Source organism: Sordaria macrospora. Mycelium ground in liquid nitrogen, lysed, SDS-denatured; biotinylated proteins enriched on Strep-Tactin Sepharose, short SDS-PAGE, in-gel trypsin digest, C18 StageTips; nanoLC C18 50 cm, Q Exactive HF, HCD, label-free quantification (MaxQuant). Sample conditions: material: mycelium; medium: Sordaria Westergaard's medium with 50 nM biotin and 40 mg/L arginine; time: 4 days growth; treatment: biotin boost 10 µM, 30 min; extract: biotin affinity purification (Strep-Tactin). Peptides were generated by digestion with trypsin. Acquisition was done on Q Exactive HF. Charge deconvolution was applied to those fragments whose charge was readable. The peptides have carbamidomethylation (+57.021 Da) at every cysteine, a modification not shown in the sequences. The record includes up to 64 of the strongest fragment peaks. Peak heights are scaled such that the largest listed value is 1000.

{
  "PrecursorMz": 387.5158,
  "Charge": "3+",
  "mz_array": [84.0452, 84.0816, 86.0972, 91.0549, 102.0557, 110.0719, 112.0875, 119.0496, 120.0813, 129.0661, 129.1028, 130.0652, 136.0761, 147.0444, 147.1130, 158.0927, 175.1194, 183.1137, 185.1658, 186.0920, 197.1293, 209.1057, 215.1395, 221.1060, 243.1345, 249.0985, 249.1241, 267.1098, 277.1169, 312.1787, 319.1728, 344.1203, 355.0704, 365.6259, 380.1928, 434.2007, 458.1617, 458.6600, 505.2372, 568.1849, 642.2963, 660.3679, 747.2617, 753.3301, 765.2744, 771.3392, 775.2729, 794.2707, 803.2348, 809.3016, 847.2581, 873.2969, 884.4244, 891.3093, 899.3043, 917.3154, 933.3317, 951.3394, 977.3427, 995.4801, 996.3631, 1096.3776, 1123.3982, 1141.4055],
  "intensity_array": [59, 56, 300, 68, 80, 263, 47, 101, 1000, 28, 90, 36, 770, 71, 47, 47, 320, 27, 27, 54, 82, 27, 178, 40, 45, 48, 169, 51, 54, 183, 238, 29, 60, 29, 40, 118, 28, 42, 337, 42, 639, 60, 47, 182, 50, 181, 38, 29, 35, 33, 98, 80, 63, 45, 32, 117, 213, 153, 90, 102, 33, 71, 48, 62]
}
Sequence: FEIEHADGSR
Estimated probability: 0.99
Modifications: none; Mass error: -0.2 ppm; Backbone bonds with an ion: 7 of 9; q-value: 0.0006; Source protein: Saccharopine dehydrogenase [NADP(+), L-glutamate-forming] (SMACR_02595, A0A8S9A061); Location: 357-366; Species: Sordaria macrospora; Neutral mass: 1159.526 Da
Fragment matches: 84.0452 is Imm-E-H2O; 86.0972 is Imm-L/I; 102.0557 is Imm-E; 110.0719 is Imm-H; 112.0875 is Imm-R-NH3; 120.0813 is Imm-F; 158.0927 is y1-NH3; 175.1194 is y1; 209.1057 is int. HA; 215.1395 is int. EI-CO; 243.1345 is int. EI; 249.0985 is int. EH-H2O; 249.1241 is a2; 267.1098 is int. EH; 277.1169 is b2; 319.1728 is y3; 380.1928 is int. IEH; 434.2007 is y4; 505.2372 is y5; 642.2963 is y6; 753.3301 is y7-H2O; 771.3392 is y7; 884.4244 is y8